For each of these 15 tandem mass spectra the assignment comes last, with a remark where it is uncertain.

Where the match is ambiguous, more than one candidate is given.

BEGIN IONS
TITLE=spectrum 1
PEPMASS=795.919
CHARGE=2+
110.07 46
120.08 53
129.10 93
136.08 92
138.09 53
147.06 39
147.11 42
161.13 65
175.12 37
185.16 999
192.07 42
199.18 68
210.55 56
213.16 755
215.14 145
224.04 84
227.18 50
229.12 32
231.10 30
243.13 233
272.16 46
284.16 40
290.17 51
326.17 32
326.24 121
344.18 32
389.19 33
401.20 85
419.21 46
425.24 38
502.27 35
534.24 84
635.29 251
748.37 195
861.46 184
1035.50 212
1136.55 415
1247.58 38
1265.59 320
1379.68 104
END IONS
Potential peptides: no reliable match

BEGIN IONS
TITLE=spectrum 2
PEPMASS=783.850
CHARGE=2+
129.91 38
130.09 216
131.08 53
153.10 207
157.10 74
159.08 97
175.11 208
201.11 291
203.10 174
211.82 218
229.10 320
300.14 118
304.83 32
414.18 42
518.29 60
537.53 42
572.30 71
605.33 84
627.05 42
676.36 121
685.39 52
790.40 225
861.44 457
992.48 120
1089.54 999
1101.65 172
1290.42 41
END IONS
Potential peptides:
1. M[+15.9949]K[+42.0106]FHDC[+71.0371]SVDDLK, long shot
2. M[+15.9949]KFHDC[+71.0371]SVDDLK[+42.0106], long shot
Too few site-determining ions to place the modification firmly.
Labelled peaks (best match): y1-NH3 at 130.09 | b2-H2O at 300.14 | y5-NH3 at 572.30 | y6 at 676.36

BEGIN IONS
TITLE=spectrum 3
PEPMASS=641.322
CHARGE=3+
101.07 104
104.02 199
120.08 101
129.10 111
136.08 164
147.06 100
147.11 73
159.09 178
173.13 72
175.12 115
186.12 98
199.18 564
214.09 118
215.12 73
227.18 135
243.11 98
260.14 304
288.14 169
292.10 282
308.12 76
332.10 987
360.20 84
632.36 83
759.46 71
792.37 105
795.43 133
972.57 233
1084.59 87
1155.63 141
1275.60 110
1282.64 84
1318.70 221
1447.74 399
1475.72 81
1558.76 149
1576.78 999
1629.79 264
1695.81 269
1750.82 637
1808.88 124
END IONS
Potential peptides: unassigned

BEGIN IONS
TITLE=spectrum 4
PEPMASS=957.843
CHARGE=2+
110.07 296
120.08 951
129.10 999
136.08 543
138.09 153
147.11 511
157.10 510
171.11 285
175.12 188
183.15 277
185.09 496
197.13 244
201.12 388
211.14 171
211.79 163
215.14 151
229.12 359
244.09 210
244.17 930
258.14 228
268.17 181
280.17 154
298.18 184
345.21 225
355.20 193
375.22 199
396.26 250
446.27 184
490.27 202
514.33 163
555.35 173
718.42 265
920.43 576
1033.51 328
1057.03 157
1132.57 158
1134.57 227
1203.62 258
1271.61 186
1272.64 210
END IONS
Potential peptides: none found

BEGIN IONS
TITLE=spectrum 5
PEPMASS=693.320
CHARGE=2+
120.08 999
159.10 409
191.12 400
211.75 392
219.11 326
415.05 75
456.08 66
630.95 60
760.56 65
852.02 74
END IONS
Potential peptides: no peptide assigned

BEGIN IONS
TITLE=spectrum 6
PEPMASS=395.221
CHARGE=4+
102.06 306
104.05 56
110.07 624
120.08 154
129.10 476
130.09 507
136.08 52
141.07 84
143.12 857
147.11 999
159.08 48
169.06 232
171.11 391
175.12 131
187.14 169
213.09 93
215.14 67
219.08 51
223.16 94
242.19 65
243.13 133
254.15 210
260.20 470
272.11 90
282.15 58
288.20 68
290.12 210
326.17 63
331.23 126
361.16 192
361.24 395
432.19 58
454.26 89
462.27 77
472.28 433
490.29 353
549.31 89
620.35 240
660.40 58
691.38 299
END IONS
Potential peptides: not identified

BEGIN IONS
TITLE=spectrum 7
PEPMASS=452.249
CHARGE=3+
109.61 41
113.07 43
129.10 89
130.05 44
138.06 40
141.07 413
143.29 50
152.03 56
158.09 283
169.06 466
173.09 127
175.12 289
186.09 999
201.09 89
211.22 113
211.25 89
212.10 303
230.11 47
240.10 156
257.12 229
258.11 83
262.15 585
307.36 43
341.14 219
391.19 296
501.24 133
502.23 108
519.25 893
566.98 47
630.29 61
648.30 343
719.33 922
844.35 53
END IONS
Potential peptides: unidentified

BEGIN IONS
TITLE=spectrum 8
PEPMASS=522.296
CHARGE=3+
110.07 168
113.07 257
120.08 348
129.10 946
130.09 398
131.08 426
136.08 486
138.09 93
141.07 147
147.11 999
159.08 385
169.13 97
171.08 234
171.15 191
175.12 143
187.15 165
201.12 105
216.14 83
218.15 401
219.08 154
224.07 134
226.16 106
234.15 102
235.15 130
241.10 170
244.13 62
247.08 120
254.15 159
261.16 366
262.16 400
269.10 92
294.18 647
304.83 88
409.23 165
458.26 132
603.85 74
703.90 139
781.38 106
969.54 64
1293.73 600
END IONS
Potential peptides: unassigned

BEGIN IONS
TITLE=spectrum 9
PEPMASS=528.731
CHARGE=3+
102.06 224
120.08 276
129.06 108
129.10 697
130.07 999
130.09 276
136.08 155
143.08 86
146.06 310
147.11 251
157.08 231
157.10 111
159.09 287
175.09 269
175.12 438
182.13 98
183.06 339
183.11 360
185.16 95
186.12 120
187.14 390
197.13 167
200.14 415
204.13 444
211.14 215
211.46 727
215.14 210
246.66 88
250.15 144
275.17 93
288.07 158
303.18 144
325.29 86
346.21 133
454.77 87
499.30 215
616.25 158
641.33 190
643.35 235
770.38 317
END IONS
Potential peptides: unassigned

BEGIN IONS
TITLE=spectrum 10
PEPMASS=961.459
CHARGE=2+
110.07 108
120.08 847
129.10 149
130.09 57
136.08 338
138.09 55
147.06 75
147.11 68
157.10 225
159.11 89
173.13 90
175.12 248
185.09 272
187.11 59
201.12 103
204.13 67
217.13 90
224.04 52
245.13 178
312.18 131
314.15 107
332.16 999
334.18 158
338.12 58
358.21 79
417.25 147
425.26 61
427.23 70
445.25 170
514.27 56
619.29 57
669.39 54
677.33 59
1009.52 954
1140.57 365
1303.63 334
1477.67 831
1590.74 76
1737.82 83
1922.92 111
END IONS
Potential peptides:
1. SPFIC[+71.0371]YMPNELMIHR, very likely
Source protein: Uncharacterized protein YqeH (yqeH, P54453)
Labelled peaks: imm(H) at 110.07 | imm(F) at 120.08 | imm(Y) at 136.08 | a2 at 157.10 | y1 at 175.12 | b2 at 185.09 | int PF-CO at 217.13 | int PF at 245.13 | y2 at 312.18 | b3-H2O at 314.15 | b3 at 332.16 | int C[+71.0371]Y at 338.12 | int PFI at 358.21 | a4 at 417.25 | y3 at 425.26 | b4-H2O at 427.23 | b4 at 445.25 | b5 at 619.29 | y5 at 669.39 | y8 at 1009.52 | y9 at 1140.57 | y10 at 1303.63 | y11 at 1477.67 | y12 at 1590.74 | y13 at 1737.82

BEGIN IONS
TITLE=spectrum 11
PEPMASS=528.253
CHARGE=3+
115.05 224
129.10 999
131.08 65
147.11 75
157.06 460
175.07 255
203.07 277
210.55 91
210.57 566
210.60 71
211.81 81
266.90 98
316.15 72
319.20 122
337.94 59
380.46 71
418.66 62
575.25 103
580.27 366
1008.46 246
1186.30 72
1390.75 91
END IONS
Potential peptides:
1. SDIMKGEEISC[+71.0371]TAK, very likely
Source protein: tRNA-specific 2-thiouridylase MnmA (mnmA, O35020)
Labelled peaks: y1-H2O at 129.10 | y1 at 147.11 | a2 at 175.07 | b2 at 203.07 | b3 at 316.15 | y3 at 319.20 | y5 at 580.27 | y9 at 1008.46

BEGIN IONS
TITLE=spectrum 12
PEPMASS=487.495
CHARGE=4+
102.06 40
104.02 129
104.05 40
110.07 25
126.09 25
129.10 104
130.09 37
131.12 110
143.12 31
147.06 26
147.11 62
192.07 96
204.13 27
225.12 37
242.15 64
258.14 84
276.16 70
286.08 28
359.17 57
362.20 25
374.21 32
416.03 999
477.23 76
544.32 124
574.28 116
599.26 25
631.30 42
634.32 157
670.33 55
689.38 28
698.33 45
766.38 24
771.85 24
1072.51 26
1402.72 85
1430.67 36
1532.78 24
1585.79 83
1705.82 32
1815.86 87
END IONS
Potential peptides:
1. LQC[+71.0371]EGLRVEVDSRDEK, very likely
Source protein: Threonine--tRNA ligase 1 (thrS, P18255)
Labelled peaks: imm(E) at 102.06 | y1-H2O at 129.10 | y1-NH3 at 130.09 | y1 at 147.11 | b2-NH3 at 225.12 | b2 at 242.15 | y2-H2O at 258.14 | y2 at 276.16 | int DSR at 359.17 | y5 at 634.32 | y13^2 at 766.38 | y12 at 1402.72 | y14 at 1705.82 | y15-H2O at 1815.86

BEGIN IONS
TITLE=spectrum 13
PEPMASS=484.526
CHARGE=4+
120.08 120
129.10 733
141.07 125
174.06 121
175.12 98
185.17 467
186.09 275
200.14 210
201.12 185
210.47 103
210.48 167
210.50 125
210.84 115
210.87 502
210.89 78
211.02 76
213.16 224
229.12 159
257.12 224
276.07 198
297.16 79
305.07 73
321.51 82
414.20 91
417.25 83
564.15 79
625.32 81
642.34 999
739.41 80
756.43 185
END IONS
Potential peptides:
1. ANLDLVLVAANAKPPVC[+71.0371]R, toss-up
Labelled peaks: y1 at 175.12 | b2 at 186.09 | int AAN at 257.12 | b4 at 414.20 | y5-NH3 at 625.32 | y5 at 642.34

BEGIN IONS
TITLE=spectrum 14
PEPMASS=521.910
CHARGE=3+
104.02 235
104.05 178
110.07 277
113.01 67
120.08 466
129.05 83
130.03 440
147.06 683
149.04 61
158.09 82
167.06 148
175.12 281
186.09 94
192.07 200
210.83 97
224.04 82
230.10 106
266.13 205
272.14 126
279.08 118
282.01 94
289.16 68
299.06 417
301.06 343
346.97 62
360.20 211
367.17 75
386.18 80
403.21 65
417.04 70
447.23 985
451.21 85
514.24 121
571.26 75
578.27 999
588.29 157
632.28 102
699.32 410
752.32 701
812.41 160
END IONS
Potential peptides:
1. FTHQGQIC[+71.0371]MSANR, very likely
Source protein: Benzaldehyde dehydrogenase YfmT (yfmT, O06478)
Labelled peaks: imm(M) at 104.05 | imm(H) at 110.07 | imm(F) at 120.08 | y1-NH3 at 158.09 | y1 at 175.12 | int QG at 186.09 | int HQ at 266.13 | y2-NH3 at 272.14 | y2 at 289.16 | y3 at 360.20 | int THQ at 367.17 | b3 at 386.18 | y4 at 447.23 | int HQGQ at 451.21 | b4 at 514.24 | b5 at 571.26 | y5 at 578.27 | b6 at 699.32 | y6 at 752.32 | b7 at 812.41

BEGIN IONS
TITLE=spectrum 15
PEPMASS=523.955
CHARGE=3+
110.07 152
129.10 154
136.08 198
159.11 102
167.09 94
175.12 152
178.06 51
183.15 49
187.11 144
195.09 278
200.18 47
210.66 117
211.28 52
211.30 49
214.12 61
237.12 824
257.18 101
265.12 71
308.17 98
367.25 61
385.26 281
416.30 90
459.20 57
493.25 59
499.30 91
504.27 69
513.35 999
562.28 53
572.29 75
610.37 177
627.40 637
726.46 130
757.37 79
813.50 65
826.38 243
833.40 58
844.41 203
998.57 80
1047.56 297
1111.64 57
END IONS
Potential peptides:
1. TYGHLNASVNPLRK, near certain
Modified residues: none
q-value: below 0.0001
Source protein: 2-oxoglutarate dehydrogenase E1 component (odhA, P23129)
Labelled peaks: imm(H) at 110.07 | y1-H2O at 129.10 | imm(Y) at 136.08 | int SV-CO at 159.11 | int GH-CO at 167.09 | int SV at 187.11 | int GH at 195.09 | int VN at 214.12 | a2 at 237.12 | y4^2 at 257.18 | b2 at 265.12 | int GHL at 308.17 | int PLR at 367.25 | y3 at 416.30 | b4 at 459.20 | y4 at 513.35 | b5 at 572.29 | y5-NH3 at 610.37 | y5 at 627.40 | y6 at 726.46 | b7 at 757.37 | y7 at 813.50 | b8-H2O at 826.38 | b8 at 844.41 | y9 at 998.57 | y10 at 1111.64

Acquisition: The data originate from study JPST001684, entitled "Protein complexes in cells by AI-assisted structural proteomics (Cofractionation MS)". The analysed material came from Bacillus subtilis subsp. subtilis str. 168. Proteins were proteolysed with trypsin. Spectrometer: Q Exactive.